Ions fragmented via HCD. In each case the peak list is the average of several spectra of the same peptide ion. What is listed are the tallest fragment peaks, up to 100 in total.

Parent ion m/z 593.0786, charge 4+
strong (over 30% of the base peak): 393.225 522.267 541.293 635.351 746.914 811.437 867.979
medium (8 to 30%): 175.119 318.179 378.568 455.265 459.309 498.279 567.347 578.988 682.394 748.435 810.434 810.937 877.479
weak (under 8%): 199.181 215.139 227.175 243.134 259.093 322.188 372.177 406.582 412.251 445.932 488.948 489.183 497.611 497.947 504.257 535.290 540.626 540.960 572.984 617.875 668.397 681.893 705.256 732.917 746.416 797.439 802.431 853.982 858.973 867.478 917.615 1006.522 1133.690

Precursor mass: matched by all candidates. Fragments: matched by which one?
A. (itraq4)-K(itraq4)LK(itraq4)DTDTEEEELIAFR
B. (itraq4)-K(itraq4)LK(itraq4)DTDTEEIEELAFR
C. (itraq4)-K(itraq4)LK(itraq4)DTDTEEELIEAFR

C
The number of matched b and y ions is 19 for A, 20 for B and 24 for C.

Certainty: very high, 99%
Identified fragments: 175.119 y(1), 199.181 internal LI-CO, 215.139 internal EL-CO, 227.175 internal LI, 243.134 internal EL, 259.093 internal EE, 318.179 y(5)++, 322.188 y(2), 372.177 internal EEL, 378.568 b(6)+++, 393.225 y(3), 412.251 b(7)+++, 455.265 b(8)+++, 459.309 b(4)++, 489.183 internal TEEE, 498.279 b(9)+++, 504.257 y(4)-H2O, 522.267 y(4), 541.293 b(10)+++, 567.347 b(6)++, 578.988 b(11)+++, 617.875 b(7)++, 635.351 y(5), 682.394 b(8)++, 746.914 b(9)++, 748.435 y(6), 802.431 b(10)-H2O++, 811.437 b(10)++, 858.973 b(11)-H2O++, 867.979 b(11)++, 877.479 y(7), 917.615 b(4), 1006.522 y(8), 1133.690 b(6)